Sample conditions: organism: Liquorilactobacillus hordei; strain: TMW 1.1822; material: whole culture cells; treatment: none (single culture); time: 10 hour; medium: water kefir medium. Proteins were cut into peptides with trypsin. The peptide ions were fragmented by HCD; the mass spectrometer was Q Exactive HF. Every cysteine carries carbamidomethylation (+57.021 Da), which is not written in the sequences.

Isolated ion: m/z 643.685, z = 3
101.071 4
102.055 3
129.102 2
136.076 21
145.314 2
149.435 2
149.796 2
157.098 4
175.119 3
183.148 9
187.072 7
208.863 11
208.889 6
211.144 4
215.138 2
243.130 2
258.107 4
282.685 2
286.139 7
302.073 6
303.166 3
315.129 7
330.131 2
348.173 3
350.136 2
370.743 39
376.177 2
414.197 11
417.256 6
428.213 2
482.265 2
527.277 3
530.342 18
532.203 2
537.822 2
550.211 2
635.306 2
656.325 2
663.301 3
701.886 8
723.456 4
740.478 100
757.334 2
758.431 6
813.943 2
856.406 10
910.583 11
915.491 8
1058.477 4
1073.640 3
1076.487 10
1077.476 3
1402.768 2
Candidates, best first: {"VGEQIEAEYGIPIINKR": "high"}
Mods: none; Matched intensity: 85%; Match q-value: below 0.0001; Species: Liquorilactobacillus hordei; Neutral mass: 1928.033 Da
Fragment ions: 101.071 imm Q, 102.055 imm E, 129.102 a2, 136.076 imm Y, 157.098 b2, 175.119 y1, 183.148 internal IP-CO, 187.072 internal GE, 211.144 internal IP, 258.107 internal EQ, 286.139 b3, 315.129 internal GEQ, 330.131 internal EAE, 350.136 internal EYG, 370.743 y6++, 414.197 b4, 417.256 y3, 428.213 internal GEQI, 527.277 b5, 530.342 y4, 656.325 b6, 701.886 y12++, 723.456 y6-NH3, 740.478 y6, 758.431 y13++, 813.943 y14-NH3++, 856.406 b8, 910.583 y8, 915.491 y16++, 1058.477 b10-H2O, 1073.640 y9, 1076.487 b10, 1402.768 y12